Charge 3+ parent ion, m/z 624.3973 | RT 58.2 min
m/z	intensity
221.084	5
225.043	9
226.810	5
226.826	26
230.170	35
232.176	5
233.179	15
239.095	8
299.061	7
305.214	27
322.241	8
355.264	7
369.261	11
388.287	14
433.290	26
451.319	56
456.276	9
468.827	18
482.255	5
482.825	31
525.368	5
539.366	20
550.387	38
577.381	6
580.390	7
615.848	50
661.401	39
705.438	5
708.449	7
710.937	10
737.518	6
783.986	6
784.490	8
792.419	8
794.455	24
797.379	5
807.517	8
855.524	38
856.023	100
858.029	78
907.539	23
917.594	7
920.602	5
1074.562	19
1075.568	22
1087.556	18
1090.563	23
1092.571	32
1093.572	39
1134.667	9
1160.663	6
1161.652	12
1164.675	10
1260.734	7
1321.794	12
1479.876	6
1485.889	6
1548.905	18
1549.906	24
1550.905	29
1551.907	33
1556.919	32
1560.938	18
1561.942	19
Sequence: (tmtpro)-K(tmtpro)QVLEDVK(tmtpro) (confident, 99%)
Elemental formula: C66[13C]21H150N14[15N]6O23
Precursor mass error: -0.5 ppm
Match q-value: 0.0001
Residues the ladder does not order: E5-D6
Fragment matches: 451.319 y1, 550.387 y2, 794.455 y4, 907.539 y5, 1134.667 y7, 737.518 b1, 369.261 b1(2+), 433.290 b2(2+), 482.825 b3(2+), 539.366 b4(2+), 1321.794 b6, 661.401 b6(2+), 710.937 b7(2+), 305.214 tag ion

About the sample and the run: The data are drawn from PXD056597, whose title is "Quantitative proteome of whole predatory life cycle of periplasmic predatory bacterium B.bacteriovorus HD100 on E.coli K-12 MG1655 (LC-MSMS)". Origin (species): Bdellovibrio bacteriovorus HD100. Conditions of this sample: strain: HD100 and K-12 MG1655; material: cell pellet; genotype: wild type; medium: Ca/HEPES buffer. Protease used: trypsin. Mass spectrometer used: Orbitrap Fusion Lumos.